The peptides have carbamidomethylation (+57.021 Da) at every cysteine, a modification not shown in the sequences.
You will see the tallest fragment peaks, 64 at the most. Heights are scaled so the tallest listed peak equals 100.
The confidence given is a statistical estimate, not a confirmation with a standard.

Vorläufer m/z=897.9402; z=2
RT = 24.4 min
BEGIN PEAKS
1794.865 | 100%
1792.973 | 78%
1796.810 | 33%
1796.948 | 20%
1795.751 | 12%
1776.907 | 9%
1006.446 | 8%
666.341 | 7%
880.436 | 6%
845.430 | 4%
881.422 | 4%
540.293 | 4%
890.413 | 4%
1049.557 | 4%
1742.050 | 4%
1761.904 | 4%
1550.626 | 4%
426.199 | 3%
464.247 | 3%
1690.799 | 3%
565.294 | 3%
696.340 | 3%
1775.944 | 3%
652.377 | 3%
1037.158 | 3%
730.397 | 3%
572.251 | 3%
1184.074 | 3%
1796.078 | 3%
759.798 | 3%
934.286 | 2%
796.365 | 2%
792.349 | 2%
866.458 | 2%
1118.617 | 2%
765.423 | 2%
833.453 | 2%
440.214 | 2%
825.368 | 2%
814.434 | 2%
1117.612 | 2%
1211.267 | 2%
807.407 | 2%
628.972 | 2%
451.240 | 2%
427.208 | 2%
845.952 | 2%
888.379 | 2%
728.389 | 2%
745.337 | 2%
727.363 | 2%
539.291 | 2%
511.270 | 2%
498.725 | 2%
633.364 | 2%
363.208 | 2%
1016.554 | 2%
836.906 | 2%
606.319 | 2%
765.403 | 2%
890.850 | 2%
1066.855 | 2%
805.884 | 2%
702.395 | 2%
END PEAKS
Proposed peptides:
  YYVLLHDVTSGDEQR	highly likely
Mods: none | Chemical formula: C79H119N21O27 | Calculated monoisotopic mass: 1793.8584 Da | Backbone bonds with an ion: 5 of 14 | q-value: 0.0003 | Protein's organism: Mus musculus | Precursor neutral mass: 1793.866 Da | Order not shown by the fragments: Y1-V3, D7-V8, T9-R15
Explained peaks: b3 at 426.199; b4 at 539.291; y10(2+) at 572.251; b5 at 652.377; y7 at 792.349; y14-H2O(2+) at 807.407; y9 at 1006.446; p at 1794.865

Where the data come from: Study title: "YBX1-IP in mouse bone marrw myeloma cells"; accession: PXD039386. Sample species: Mus musculus. Conditions of this sample: material: bone marrow myeloma cells; treatment: immunoprecipitation with anti-YBX1 antibody; extract: YBX1 immunoprecipitate, in-gel trypsin digest. Protease: trypsin. Precursors were fragmented using CID; instrument: Q Exactive HF.